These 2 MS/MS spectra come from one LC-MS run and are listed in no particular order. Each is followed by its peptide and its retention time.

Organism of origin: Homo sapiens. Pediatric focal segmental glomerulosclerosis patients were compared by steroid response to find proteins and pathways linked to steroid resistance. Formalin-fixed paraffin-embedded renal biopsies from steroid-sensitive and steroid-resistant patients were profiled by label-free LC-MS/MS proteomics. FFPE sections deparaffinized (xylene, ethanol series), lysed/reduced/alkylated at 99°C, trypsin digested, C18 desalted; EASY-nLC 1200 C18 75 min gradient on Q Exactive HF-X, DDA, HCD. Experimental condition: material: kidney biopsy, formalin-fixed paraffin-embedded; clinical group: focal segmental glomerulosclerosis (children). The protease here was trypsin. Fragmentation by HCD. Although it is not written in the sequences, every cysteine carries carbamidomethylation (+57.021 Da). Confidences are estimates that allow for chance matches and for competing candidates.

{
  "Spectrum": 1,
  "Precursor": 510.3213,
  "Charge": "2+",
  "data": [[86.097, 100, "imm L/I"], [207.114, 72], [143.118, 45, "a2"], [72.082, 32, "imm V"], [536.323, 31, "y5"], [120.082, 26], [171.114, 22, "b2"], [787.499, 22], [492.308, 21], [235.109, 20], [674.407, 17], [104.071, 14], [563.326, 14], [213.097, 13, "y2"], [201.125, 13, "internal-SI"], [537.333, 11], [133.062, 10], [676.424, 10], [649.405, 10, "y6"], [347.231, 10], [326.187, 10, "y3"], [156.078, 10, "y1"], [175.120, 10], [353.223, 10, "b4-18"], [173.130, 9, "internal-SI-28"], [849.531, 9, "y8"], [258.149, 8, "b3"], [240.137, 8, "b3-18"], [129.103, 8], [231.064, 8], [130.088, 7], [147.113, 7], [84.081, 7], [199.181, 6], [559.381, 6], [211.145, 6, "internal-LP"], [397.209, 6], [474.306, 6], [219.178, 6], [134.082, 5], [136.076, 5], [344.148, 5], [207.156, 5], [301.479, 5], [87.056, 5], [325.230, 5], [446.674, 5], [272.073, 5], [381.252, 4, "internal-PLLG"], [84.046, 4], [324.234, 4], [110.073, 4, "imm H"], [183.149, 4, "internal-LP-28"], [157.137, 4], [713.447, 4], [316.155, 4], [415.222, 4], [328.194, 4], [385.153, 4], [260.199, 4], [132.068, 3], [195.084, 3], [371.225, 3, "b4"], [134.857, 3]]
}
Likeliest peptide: AVSILPLLGH, very high
Eluted at 58.6 min

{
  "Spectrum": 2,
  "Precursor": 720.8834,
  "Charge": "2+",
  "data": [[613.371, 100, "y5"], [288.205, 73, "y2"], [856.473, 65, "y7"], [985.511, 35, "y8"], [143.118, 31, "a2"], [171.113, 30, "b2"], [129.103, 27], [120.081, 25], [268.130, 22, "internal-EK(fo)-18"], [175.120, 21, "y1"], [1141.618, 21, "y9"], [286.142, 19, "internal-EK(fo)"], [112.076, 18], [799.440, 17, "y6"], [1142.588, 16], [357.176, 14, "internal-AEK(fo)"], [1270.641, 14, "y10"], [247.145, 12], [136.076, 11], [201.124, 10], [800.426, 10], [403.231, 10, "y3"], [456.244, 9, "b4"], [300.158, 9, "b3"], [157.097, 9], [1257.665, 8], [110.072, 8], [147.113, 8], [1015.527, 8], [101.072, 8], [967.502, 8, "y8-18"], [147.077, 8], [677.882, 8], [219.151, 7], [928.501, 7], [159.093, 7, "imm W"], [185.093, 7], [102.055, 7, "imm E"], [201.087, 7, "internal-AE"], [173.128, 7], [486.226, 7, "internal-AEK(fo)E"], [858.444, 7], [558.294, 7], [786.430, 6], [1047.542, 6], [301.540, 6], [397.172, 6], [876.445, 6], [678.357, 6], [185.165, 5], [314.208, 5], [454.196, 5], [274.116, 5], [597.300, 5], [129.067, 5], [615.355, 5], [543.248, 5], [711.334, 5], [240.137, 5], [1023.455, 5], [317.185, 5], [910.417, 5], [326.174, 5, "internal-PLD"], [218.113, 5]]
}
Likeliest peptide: VAEK(fo)EGWPLDIR, high
Eluted at 40.7 min